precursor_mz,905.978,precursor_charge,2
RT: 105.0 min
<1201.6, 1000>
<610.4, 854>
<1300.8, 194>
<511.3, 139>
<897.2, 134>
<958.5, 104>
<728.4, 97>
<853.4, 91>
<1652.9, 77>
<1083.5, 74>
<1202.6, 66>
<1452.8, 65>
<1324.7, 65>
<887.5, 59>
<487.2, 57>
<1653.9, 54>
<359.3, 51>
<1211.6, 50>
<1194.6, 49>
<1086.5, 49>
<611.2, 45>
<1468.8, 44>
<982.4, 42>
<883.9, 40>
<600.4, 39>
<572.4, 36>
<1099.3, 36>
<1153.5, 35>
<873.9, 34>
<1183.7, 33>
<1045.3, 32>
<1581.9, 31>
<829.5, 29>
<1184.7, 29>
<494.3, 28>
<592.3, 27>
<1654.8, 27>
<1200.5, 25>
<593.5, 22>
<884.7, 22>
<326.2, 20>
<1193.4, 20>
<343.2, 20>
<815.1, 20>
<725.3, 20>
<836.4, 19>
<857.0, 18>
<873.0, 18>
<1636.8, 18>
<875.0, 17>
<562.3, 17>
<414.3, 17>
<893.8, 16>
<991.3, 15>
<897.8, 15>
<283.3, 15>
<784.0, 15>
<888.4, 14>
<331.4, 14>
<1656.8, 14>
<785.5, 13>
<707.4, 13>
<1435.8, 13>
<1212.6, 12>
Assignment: (tmt)-EQLQTEQDVPAPAR
Chance of being right: 99%
Other possibilities: n/a
Mods: a TMT 6/10/11-plex tag on the N-terminus
Molecular formula: C74[13C]4H128N21[15N]O27
Matched intensity: 82%
Backbone bonds with an ion: 11 of 13
Precursor neutral mass: 1809.941 Da
Stretches of unproven order: P10-A11, P12-A13
Fragment assignments: 343.2 is y3, 511.3 is y5, 610.4 is y6, 853.4 is y8, 982.4 is y9, 1083.5 is y10, 1211.6 is y11, 1324.7 is y12, 1452.8 is y13, 359.3 is b1, 487.2 is b2, 600.4 is b3, 728.4 is b4, 829.5 is b5, 958.5 is b6, 1086.5 is b7, 1201.6 is b8, 1300.8 is b9, 1468.8 is b11, 1636.8 is b13, 326.2 is y3-NH3, 494.3 is y5-NH3, 592.3 is y6-H2O, 707.4 is y7-H2O, 1194.6 is y11-NH3, 1183.7 is b8-H2O, 572.4 is a3, 897.2 is p-H2O(2+), 611.2 is y6 M+1, 1184.7 is b8-H2O M+1, 1202.6 is b8 M+1, 1212.6 is y11 M+1

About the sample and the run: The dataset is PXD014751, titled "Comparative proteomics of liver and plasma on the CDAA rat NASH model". Material from Rattus norvegicus was analysed. Conditions of this sample: strain: Han Wistar (RjHan:WI); time: 12 weeks on diet; diet: CDAA and CSAA animals mixed in one TMT plex. Peptides were generated by digestion with trypsin. The instrument was Orbitrap Fusion Lumos, and the fragmentation method was CID. Expect fragment mass errors of up to 0.5 m/z.